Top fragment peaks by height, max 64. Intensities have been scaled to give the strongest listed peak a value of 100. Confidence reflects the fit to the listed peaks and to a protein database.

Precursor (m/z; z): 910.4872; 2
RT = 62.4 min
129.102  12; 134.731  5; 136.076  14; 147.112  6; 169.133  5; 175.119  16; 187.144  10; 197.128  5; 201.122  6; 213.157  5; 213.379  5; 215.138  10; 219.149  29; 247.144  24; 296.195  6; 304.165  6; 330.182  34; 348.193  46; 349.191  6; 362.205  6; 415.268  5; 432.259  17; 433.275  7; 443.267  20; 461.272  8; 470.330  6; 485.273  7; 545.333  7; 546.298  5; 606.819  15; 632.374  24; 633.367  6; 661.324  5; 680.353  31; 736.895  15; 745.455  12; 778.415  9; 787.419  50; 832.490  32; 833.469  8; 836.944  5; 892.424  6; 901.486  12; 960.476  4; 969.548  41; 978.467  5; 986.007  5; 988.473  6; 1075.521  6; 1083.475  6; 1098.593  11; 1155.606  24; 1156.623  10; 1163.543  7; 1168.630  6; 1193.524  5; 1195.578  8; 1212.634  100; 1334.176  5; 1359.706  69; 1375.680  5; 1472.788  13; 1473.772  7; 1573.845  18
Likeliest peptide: FVTLFGGEHSISIGSIR
Chance of being right: 99%
Mods: none
Bonds covered: 14 of 16
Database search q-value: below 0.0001
Protein match: Agmatinase (SAMN05192540_1442, A0A1H4LW49)
Position in protein: 101-117
Assignments: 175.12 is y1, 187.14 is int. TL-28, 197.13 is int. TL-18, 201.12 is int. VT, 215.14 is int. TL, 219.15 is a2, 247.14 is b2, 330.18 is b3-18, 348.19 is b3, 362.21 is int. TLF, 432.26 is y4, 443.27 is b4-18, 461.27 is b4, 485.27 is y9^2, 545.33 is y5, 606.82 is y12^2, 632.37 is y6, 680.35 is y13^2, 736.90 is y14^2, 745.46 is y7, 778.42 is y15-18^2, 787.42 is y15^2, 832.49 is y8, 836.94 is y16^2, 901.49 is prec-18^2, 969.55 is y9, 988.47 is b9, 1075.52 is b10, 1098.59 is y10, 1155.61 is y11, 1212.63 is y12, 1359.71 is y13, 1472.79 is y14, 1573.85 is y15

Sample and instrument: This one is from Maribacter sp. MAR_2009_72. Sample details: strain: MAR_2009_72 (DSM 29384); material: cells; medium: HaHa_100V with 0.3 g/L casamino acids; treatment: galactose; dose: 2 g/L; time: harvest at OD600 0.25. The enzyme used for digestion was trypsin. MS/MS on Q Exactive HF, fragmentation by HCD.